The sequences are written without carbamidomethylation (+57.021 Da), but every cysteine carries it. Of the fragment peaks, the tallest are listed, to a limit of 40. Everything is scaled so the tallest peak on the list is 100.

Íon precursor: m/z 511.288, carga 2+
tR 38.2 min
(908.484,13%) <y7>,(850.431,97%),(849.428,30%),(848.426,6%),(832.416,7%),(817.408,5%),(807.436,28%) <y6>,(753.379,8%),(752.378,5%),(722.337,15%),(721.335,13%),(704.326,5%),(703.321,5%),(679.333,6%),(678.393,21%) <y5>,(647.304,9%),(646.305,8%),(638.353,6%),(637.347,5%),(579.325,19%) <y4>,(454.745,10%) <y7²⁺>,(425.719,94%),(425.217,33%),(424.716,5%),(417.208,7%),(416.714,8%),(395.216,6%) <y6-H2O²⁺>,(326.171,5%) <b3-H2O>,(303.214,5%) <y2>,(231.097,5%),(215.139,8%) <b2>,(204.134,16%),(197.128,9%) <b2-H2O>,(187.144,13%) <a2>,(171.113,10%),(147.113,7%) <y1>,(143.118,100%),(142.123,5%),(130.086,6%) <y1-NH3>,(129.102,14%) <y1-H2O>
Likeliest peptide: LTEVFERK
Confidence in the match: 99%
Modified residues: none
Elemental formula: C46H76N12O14
Calculated mass: 1020.5604 Da
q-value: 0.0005
Protein's organism: Trichoplusia ni
Measured neutral mass: 1020.561 Da

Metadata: The sample was sourced from Trichoplusia ni. The sample: strain: High Five cells; material: purified recombinant human UBR4/KCMF1/CALM1 complex with copurified insect proteins; extract: HisTrap affinity and size-exclusion purification. Proteins were cut into peptides with trypsin. Data were collected with HCD fragmentation on Orbitrap Exploris 480.